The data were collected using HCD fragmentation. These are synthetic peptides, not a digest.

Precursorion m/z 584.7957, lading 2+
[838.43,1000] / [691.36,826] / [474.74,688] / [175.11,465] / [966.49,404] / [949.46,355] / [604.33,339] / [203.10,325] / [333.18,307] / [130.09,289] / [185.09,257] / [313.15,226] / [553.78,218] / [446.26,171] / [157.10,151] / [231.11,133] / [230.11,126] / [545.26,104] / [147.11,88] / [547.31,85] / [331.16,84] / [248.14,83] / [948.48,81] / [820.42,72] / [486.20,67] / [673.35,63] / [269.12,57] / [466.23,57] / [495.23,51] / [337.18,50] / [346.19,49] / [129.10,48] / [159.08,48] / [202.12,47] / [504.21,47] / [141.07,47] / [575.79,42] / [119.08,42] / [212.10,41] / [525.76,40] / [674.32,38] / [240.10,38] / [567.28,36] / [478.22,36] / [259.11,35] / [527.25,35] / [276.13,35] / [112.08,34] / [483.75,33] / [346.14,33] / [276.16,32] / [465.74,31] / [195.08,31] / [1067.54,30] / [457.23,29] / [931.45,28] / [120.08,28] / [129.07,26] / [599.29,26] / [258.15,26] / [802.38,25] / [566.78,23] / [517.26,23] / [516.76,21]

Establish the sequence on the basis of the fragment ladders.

Taking the precursor at m/z 584.7957 with its charge of 2+, we get a neutral mass of 1167.577 Da.

The y ions, taken from the C-terminus, build up from water plus a proton (19.018):
y1 147.11: +128.09 = K
y2 276.16: +129.05 = E
y3 333.18: +57.02 = G
y4 446.26: +113.08 = L/I
y5 547.31: +101.05 = T
y6 604.33: +57.02 = G
y7 691.36: +87.03 = S
y8 838.43: +147.07 = F
y9 966.49: +128.06 = Q
y10 1067.54: +101.05 = T
Whole peptide (MH+) minus the last y ion: 101.04 = T

Reading the b ions from the N-terminus, with a proton (1.007) as the start:
b2 203.10: +202.09 = a mass that would fit A + M, or T + T
b3 331.16: +128.06 = Q

Record: peptide TTQFSGTLGEK, matched; mass 1167.577 Da, calculated. The mass differences alone cannot distinguish L from I.

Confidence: 0.99
Fragment annotation: 147.11: y1 +K; 276.16: y2 +E; 333.18: y3 +G; 446.26: y4 +L; 547.31: y5 +T; 604.33: y6 +G; 691.36: y7 +S; 346.19: y7++; 838.43: y8 +F; 966.49: y9 +Q; 483.75: y9++; 1067.54: y10 +T; 203.10: b2 +TT; 331.16: b3 +Q; 129.10: y1-H2O; 130.09: y1-NH3; 673.35: y7-H2O; 337.18: y7-H2O++; 820.42: y8-H2O; 948.48: y9-H2O; 949.46: y9-NH3; 474.74: y9-H2O++; 525.76: y10-NH3++; 185.09: b2-H2O; 313.15: b3-H2O; 175.11: a2; 575.79: prec-H2O++; 141.07: internal-GT-H2O; 159.08: internal-GT; 202.12: internal-TQ-CO; 212.10: internal-TQ-H2O; 230.11: internal-TQ; 248.14: internal-QF-CO; 276.13: internal-QF; 120.08: immonium F